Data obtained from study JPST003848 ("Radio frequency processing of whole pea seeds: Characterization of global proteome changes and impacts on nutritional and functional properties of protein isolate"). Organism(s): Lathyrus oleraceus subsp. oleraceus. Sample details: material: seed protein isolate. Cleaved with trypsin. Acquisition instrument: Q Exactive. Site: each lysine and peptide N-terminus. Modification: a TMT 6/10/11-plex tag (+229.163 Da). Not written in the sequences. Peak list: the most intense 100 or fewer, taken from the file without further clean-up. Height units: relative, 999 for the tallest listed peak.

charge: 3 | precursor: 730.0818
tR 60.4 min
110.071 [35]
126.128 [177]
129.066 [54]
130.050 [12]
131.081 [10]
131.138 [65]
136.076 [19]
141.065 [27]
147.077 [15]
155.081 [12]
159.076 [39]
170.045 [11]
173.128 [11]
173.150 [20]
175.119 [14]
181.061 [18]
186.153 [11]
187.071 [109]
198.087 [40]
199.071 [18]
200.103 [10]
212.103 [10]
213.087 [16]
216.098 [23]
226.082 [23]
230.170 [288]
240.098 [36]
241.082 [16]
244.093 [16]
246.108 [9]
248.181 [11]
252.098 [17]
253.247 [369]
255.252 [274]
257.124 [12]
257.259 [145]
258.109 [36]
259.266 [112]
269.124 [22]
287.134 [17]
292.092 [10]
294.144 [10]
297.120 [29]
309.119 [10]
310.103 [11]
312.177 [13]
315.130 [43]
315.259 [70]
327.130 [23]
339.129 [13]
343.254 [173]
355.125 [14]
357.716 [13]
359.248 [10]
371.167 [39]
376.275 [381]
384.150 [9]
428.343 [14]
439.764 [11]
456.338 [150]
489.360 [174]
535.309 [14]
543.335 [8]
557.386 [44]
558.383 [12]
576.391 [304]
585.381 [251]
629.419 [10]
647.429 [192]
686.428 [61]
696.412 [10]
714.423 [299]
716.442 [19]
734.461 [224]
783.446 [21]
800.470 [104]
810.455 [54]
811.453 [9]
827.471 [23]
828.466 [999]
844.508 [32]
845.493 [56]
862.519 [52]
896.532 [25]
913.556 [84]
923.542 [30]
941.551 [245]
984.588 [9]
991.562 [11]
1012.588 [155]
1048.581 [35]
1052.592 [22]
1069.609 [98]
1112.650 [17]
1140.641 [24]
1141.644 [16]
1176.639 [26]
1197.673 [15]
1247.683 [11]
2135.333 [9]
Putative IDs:
1. ILEENIAGAGEQSASLK (99%)
Formula: C89[13C]8H164N22[15N]2O32 | Monoisotopic mass: 2187.2153 Da | Share of listed intensity explained: 79% | Backbone bonds with an ion: 16 of 16 | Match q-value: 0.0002 | Protein's organism: Pisum sativum | Residues whose order the peaks leave open: none
Annotated peaks:
* 828.466 = b5
* 376.275 = y1
* 576.391 = y3
* 714.423 = b4
* 230.170 = intact tag
* 585.381 = b3
* 941.551 = b6
* 734.461 = y5
* 647.429 = y4
* 126.128 = tag reporter
* 489.360 = y2
* 343.254 = b1
* 1012.588 = b7
* 456.338 = b2
* 187.071 = int GE
* 800.470 = a5
* 1069.609 = b8
* 913.556 = a6
* 315.259 = a1
* 131.138 = tag reporter
* 686.428 = a4
* 845.493 = y6-NH3
* 129.066 = int AG
* 810.455 = b5-H2O
* 862.519 = y6
* 557.386 = a3
* 315.130 = int GEQ
* 198.087 = int QS-H2O
* 159.076 = int SA
* 240.098 = int EQ-H2O
* 258.109 = int EQ
* 1048.581 = y8
* 844.508 = y6-H2O
* 923.542 = b6-H2O
* 297.120 = int GEQ-H2O
* 141.065 = int SA-H2O
* 1176.639 = y10
* 1140.641 = b9
* 216.098 = int QS
* 226.082 = int EN-H2O
* 1052.592 = b8-NH3
* 269.124 = int QSA-H2O
* 287.134 = int QSA
* 1112.650 = a9
* 1141.644 = b9 M+1
* 244.093 = int EN
* 1197.673 = b10
* 428.343 = a2
* 257.124 = int AGAG
* 558.383 = y3-H2O
* 991.562 = y7
* 1247.683 = y11
* 696.412 = b4-H2O
* 629.419 = y4-H2O
* 200.103 = int AGA
* 131.081 = int SA-CO
* 359.248 = y1-NH3
* 984.588 = a7
* 811.453 = b5-H2O M+1
* 246.108 = int SAS